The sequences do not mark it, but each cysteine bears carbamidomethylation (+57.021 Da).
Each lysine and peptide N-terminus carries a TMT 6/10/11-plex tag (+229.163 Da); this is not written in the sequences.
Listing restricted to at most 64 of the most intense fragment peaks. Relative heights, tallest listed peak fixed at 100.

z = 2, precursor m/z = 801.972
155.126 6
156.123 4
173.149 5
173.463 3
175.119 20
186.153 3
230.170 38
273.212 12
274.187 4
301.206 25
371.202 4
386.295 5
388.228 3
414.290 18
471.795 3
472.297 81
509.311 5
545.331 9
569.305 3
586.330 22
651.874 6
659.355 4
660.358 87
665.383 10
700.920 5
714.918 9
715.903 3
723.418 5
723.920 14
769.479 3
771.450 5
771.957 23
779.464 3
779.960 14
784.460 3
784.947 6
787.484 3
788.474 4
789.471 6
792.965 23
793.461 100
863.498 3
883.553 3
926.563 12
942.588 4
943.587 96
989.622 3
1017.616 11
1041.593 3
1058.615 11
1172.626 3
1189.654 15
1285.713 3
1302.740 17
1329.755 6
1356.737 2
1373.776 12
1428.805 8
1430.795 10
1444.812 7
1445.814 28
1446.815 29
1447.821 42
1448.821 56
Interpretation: ALMDKPTNVR - 99%
Modifications: only the fixed ones
Theoretical neutral mass: 1601.9329 Da
Intensity explained: 67%
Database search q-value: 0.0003
Neutral mass: 1601.929 Da
Residues the ladder does not order: P6-T7
Fragment assignments: 793.46: parent-NH3++; 943.59: y6+; 660.36: b4+; 472.30: y6++; 230.17: intact tag; 301.21: b1+; 792.97: parent-H2O++; 586.33: y5+; 175.12: y1+; 414.29: b2+; 1302.74: y9+; 1189.65: y8+; 926.56: y6-NH3+; 273.21: a1+; 1058.62: y7+; 1017.62: b5+; 665.38: b8++; 714.92: b9++; 545.33: b3+; 1329.76: b8+; 651.87: y9++; 386.30: a2+; 509.31: b5++; 274.19: y2+; 371.20: y3-NH3+; 1172.63: y8-NH3+; 1285.71: y9-NH3+; 989.62: a5+; 1041.59: y7-NH3+; 388.23: y3+; 569.31: y5-NH3+

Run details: The analysed material came from Thermochaetoides thermophila. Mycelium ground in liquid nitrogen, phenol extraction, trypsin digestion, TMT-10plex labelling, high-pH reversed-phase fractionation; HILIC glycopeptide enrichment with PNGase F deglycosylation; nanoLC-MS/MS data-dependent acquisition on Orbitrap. Sample details: strain: CGMCC 3.17990; material: mycelium; medium: CCM medium; time: 3 days growth; temperature: 30, 50 and 55 °C mixed in one TMT set; fraction: 4. Enzyme: trypsin. The mass spectrometer used was Q Exactive Plus, with HCD as the fragmentation method.